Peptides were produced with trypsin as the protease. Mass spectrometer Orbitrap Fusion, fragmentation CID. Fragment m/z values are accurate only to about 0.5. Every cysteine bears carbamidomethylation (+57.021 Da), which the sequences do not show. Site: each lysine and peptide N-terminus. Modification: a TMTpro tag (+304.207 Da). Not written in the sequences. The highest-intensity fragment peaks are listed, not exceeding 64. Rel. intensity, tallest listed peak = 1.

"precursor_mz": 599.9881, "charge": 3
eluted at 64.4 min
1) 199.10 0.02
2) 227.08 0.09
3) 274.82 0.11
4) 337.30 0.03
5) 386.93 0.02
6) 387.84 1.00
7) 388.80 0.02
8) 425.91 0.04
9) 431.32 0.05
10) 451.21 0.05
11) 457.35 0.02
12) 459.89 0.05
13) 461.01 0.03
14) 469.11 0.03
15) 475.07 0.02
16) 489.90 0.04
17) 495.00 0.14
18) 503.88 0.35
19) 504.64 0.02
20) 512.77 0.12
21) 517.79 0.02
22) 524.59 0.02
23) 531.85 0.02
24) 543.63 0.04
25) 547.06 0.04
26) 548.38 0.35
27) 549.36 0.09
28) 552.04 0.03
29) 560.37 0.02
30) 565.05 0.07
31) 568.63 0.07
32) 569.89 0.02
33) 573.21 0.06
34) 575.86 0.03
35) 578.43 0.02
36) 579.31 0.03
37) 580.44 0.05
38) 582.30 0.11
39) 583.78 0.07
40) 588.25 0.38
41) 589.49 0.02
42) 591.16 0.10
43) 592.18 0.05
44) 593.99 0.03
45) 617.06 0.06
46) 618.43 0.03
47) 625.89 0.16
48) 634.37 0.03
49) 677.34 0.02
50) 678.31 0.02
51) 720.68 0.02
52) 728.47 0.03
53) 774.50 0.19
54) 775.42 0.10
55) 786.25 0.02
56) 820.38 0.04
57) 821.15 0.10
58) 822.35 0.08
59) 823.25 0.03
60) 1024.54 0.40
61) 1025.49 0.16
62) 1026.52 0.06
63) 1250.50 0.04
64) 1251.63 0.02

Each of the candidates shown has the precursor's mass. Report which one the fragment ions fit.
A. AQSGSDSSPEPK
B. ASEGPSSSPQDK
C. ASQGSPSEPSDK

AQSGSDSSPEPK, candidate A.

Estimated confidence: 0.99
Annotated peaks: 387.84 (y4²⁺), 1024.54 (b8), 503.88 (b8-H2O²⁺), 548.38 (y2), 774.50 (y4), 625.89 (b10²⁺), 1025.49 (b8 iso1), 512.77 (b8²⁺), 274.82 (y2²⁺), 775.42 (y4 iso1), 591.16 (b3), 549.36 (y2 iso1), 431.32 (y5²⁺), 592.18 (b3 iso1), 451.21 (y1), 425.91 (b6²⁺), 1250.50 (b10), 575.86 (y8²⁺), 475.07 (y6²⁺), 1251.63 (b10 iso1), 677.34 (y3)